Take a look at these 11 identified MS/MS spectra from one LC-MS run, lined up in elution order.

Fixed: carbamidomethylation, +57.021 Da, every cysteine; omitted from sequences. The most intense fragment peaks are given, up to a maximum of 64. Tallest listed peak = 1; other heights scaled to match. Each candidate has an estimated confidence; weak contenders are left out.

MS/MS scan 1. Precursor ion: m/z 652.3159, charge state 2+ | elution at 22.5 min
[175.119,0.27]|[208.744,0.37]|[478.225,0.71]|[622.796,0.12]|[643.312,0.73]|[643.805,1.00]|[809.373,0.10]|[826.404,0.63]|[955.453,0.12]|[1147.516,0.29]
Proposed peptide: RPQSELDESSR
ID confidence: fairly confident, 90%
Modifications: none
Backbone bonds with an ion: 4 of 10
Identified fragments: y1 (175.12); y4 (478.23); precursor-H2O^2 (643.31); precursor-NH3^2 (643.81); b7-NH3 (809.37); b7 (826.40); b8 (955.45); y10 (1147.52)

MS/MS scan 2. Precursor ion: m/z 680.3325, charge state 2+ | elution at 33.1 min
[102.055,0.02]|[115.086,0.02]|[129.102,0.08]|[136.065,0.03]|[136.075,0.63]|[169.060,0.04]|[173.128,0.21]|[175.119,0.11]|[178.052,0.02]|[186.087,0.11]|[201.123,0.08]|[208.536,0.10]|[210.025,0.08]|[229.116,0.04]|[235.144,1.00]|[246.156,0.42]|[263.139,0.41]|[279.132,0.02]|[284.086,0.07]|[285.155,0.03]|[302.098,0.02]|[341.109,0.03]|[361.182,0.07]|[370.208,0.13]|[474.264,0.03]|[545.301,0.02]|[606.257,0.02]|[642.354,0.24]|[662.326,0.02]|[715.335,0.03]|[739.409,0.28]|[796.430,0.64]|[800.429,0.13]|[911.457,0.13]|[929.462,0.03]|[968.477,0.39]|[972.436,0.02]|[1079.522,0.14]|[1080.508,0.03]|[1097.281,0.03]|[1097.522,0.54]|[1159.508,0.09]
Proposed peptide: YVEGDGPPAIDAR
ID confidence: confident, 99%
Modifications: none
Backbone bonds with an ion: 11 of 12
Identified fragments: immonium E (102.06); immonium Y (136.08); y1 (175.12); internal VE-CO (201.12); internal VE (229.12); a2 (235.14); y2 (246.16); b2 (263.14); internal EGD-H2O (284.09); internal EGD (302.10); y3 (361.18); y7^2 (370.21); y4 (474.26); y5 (545.30); y6 (642.35); y7 (739.41); y8 (796.43); y9 (911.46); y10 (968.48); y11 (1097.52)

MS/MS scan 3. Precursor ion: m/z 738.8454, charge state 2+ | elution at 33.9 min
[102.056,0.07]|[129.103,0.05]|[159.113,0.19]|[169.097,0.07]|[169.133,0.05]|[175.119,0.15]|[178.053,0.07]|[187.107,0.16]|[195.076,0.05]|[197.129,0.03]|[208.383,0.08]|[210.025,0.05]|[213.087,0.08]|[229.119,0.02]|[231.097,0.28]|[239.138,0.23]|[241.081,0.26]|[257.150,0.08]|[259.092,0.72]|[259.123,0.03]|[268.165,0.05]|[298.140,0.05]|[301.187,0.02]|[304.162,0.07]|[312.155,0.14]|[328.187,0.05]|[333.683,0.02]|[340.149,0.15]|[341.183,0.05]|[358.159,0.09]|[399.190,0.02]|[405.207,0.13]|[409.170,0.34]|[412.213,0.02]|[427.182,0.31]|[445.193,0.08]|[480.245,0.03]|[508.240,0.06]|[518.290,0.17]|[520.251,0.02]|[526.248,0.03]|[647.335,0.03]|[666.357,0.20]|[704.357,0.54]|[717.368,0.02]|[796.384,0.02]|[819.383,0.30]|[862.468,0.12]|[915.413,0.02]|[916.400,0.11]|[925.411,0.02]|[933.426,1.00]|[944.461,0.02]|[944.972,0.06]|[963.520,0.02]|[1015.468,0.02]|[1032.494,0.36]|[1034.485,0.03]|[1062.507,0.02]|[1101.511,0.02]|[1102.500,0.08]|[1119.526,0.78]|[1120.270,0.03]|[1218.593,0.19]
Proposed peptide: EEVSVNDGELTER
ID confidence: confident, 99%
Modifications: none
Backbone bonds with an ion: 11 of 12
Identified fragments: a1 (102.06); internal VS-CO (159.11); internal VS-H2O (169.10); y1 (175.12); internal VS (187.11); internal EV (229.12); a2 (231.10); b2-H2O (241.08); b2 (259.09); y2 (304.16); b3-H2O (340.15); b3 (358.16); y3 (405.21); b4-H2O (427.18); b4 (445.19); y9-NH3^2 (508.24); y4 (518.29); b5-H2O (526.25); y5 (647.34); y6 (704.36); y7 (819.38); y8-H2O (915.41); y8-NH3 (916.40); y8 (933.43); y9-NH3 (1015.47); y9 (1032.49); y10-H2O (1101.51); y10-NH3 (1102.50); y10 (1119.53); y11 (1218.59)

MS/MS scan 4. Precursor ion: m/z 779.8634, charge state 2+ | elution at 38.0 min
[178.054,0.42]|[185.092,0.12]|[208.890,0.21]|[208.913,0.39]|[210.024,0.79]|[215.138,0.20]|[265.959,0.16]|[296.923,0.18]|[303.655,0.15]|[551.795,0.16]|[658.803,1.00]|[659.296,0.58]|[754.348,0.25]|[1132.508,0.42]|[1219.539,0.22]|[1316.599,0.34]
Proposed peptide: LEPSSSGFGSFGSGSR
ID confidence: fairly confident, 90%
Modifications: none
Backbone bonds with an ion: 4 of 15
Identified fragments: internal PS (185.09); a2 (215.14); y14^2 (658.80); y8 (754.35); y12 (1132.51); y13 (1219.54); y14 (1316.60)

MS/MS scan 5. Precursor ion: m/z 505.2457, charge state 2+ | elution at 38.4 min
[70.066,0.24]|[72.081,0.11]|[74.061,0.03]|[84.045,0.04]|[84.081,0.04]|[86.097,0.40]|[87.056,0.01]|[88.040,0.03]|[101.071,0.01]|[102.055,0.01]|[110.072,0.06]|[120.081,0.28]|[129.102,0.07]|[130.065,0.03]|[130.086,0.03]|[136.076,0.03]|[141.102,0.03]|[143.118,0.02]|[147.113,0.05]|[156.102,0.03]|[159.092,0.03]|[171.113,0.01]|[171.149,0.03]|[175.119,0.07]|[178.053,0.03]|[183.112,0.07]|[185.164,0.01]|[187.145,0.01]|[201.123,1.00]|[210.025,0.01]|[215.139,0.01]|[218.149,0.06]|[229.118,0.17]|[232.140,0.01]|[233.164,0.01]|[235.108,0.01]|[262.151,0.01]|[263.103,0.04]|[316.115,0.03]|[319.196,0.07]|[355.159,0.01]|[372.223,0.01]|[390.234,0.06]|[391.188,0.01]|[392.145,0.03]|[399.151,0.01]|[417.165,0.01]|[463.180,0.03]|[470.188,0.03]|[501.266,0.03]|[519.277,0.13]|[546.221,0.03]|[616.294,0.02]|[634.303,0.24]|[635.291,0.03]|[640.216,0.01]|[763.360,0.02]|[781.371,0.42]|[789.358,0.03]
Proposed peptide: DLFDEATAK
ID confidence: confident, 99%
Modifications: none
Backbone bonds with an ion: 7 of 8
Identified fragments: immonium T (74.06); immonium E-H2O (84.05); immonium K-NH3 (84.08); immonium L/I (86.10); a1 (88.04); immonium E (102.06); immonium F (120.08); y1-H2O (129.10); y1-NH3 (130.09); y1 (147.11); a2 (201.12); y2 (218.15); b2 (229.12); internal FD-CO (235.11); internal FD (263.10); internal DEA (316.12); y3 (319.20); y4-H2O (372.22); y4 (390.23); y7^2 (391.19); internal FDE (392.15); internal FDEA (463.18); y5-H2O (501.27); y5 (519.28); y6-H2O (616.29); y6 (634.30); y7-H2O (763.36); y7 (781.37)

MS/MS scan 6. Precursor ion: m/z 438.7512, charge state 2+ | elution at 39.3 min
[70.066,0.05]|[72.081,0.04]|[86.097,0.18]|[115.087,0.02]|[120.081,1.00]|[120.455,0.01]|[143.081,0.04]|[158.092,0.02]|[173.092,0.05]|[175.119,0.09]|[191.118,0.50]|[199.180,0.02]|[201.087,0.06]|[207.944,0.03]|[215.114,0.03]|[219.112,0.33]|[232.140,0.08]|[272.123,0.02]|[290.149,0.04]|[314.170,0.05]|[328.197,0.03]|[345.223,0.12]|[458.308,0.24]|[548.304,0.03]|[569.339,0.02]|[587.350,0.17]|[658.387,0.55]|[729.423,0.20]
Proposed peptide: FAAELLGR
ID confidence: confident, 99%
Modifications: none
Backbone bonds with an ion: 7 of 7
Identified fragments: immonium L/I (86.10); internal AA-CO (115.09); immonium F (120.08); internal AA (143.08); y1-NH3 (158.09); internal AE-CO (173.09); y1 (175.12); a2 (191.12); internal AE (201.09); y2-NH3 (215.11); b2 (219.11); y2 (232.14); internal AAE (272.12); b3 (290.15); internal AEL (314.17); y3-NH3 (328.20); y3 (345.22); y4 (458.31); y5-H2O (569.34); y5 (587.35); y6 (658.39); y7 (729.42)

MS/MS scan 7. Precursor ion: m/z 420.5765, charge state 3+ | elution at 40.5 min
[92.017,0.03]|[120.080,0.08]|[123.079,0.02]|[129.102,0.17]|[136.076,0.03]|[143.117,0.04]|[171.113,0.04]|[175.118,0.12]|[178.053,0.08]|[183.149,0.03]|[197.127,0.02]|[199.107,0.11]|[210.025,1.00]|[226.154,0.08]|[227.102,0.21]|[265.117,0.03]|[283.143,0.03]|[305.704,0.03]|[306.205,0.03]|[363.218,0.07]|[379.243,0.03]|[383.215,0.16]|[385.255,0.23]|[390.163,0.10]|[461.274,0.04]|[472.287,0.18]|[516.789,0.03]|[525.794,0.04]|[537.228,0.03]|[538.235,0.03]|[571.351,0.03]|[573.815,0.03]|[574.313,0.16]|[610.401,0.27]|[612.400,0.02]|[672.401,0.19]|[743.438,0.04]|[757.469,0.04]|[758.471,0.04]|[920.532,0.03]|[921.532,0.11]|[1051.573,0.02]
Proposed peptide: LPEYFPKPLR
ID confidence: confident, 99%
Modifications: none
Backbone bonds with an ion: 6 of 9
Identified fragments: immonium F (120.08); immonium Y (136.08); y1 (175.12); a2 (183.15); y5^2 (305.70); y6^2 (379.24); y3 (385.26); internal PEY (390.16); y9^2 (573.82); y5 (610.40); y6 (757.47); y7 (920.53)

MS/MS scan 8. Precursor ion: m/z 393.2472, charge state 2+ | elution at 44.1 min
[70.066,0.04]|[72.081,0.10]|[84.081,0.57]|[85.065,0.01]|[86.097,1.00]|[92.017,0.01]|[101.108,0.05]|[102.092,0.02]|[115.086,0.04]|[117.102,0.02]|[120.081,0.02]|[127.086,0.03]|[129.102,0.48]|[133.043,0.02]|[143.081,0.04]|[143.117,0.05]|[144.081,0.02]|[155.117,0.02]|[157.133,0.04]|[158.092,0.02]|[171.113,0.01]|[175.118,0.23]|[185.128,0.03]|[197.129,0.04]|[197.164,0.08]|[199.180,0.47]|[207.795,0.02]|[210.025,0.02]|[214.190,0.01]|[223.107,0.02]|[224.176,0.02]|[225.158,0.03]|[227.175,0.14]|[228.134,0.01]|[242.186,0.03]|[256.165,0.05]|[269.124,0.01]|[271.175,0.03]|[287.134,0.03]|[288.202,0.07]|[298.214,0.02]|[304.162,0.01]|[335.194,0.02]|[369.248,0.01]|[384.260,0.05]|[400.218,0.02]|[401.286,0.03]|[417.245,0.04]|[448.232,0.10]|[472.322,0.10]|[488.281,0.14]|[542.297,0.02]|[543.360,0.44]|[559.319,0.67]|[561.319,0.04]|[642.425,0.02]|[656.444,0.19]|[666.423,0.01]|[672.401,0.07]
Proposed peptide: LLAALER
ID confidence: fairly confident, 85%
Close rivals: another sequence or form (doubtful, 15%)
Modifications: none
Backbone bonds with an ion: 6 of 6
Identified fragments: immonium L/I (86.10); internal AA-CO (115.09); internal AA (143.08); internal LA-CO (157.13); y1-NH3 (158.09); y1 (175.12); internal LA (185.13); a2 (199.18); b2 (227.18); internal LAA (256.17); y2-NH3 (287.13); b3 (298.21); y2 (304.16); b4 (369.25); y3-NH3 (400.22); y3 (417.25); y4 (488.28); y5-NH3 (542.30); y5 (559.32); y6 (672.40)

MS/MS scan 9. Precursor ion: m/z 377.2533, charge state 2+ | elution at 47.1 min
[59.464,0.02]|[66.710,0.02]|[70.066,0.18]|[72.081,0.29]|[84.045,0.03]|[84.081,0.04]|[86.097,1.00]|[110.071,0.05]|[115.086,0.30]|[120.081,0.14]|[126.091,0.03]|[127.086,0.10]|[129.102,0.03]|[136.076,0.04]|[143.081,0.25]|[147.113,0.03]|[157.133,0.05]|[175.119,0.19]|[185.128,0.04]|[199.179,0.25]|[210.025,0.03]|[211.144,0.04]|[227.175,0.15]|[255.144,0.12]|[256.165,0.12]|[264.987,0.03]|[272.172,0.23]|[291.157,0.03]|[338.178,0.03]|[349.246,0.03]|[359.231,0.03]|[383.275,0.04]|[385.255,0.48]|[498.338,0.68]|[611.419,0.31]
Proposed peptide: AALLLPR
ID confidence: fairly confident, 95%
Modifications: none
Backbone bonds with an ion: 5 of 6
Identified fragments: immonium P (70.07); immonium L/I (86.10); a2 (115.09); b2 (143.08); internal AL-CO (157.13); y1 (175.12); internal AL (185.13); internal LL-CO (199.18); internal LP (211.14); internal LL (227.18); y2-NH3 (255.14); b3 (256.17); y2 (272.17); y3 (385.26); y4 (498.34); y5 (611.42)

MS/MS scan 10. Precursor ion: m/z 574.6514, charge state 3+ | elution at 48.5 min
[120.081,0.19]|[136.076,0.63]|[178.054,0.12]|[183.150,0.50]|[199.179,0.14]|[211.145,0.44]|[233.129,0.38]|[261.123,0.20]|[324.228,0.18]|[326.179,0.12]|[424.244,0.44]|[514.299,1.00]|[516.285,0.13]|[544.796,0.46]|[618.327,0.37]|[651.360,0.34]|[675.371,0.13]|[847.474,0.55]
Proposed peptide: YPLLFGPSPVHPLER
ID confidence: confident, 99%
Modifications: none
Backbone bonds with an ion: 7 of 14
Identified fragments: immonium F (120.08); immonium Y (136.08); internal PL-CO (183.15); internal PL (211.15); a2 (233.13); b2 (261.12); internal PLL (324.23); y5^2 (326.18); y7^2 (424.24); y4 (514.30); y9^2 (516.29); y10^2 (544.80); y11^2 (618.33); y5 (651.36); y7 (847.47)

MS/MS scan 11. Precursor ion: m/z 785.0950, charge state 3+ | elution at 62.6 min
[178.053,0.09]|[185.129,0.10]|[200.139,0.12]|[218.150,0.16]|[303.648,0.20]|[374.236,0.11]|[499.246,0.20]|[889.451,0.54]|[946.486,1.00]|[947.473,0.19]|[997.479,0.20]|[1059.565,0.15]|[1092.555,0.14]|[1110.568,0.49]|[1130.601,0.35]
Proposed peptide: QVLADQGVDALIAIGGEDTLGVAK
ID confidence: fairly confident, 90%
Modifications: none
Backbone bonds with an ion: 8 of 23
Identified fragments: internal LA (185.13); a2 (200.14); y2 (218.15); y4 (374.24); y9 (889.45); y10 (946.49); b10 (997.48); y11 (1059.57); b11-H2O (1092.56); b11 (1110.57); y12 (1130.60)

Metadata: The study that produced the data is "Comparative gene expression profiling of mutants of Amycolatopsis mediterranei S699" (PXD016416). The sample was prepared from Amycolatopsis mediterranei S699. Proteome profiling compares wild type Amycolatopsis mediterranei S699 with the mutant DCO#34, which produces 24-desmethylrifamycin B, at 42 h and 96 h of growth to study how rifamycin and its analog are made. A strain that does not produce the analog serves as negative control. The peptides result from digestion with trypsin. The instrument used was Q Exactive.